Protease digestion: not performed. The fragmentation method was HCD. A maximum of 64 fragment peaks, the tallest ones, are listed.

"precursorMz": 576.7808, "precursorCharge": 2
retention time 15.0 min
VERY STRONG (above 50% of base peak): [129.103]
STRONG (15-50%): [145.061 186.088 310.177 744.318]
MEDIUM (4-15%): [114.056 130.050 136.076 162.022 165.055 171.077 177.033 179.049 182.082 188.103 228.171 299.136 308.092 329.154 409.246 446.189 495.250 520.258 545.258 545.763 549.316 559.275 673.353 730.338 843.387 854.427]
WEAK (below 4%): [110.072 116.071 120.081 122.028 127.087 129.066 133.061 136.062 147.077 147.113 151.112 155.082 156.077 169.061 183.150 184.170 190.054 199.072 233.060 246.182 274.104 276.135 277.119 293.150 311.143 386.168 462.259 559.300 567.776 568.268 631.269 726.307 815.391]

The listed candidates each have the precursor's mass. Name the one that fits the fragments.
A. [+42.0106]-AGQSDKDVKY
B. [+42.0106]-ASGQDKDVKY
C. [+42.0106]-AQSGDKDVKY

A: [+42.0106]-AGQSDKDVKY. Matched b and y fragment ions: 11 for A, 8 for B and 8 for C.

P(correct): 99%
Fragment matches:
* 114.056 = b1
* 136.076 = Imm-Y
* 171.077 = b2
* 182.082 = y1
* 293.150 = y2-NH3
* 299.136 = b3
* 310.177 = y2
* 386.168 = b4
* 409.246 = y3
* 446.189 = int. SDKD
* 520.258 = y9(2+)
* 567.776 = precursor-H2O(2+)
* 568.268 = precursor-NH3(2+)
* 726.307 = b7-H2O
* 744.318 = b7
* 815.391 = a8
* 843.387 = b8
* 854.427 = y7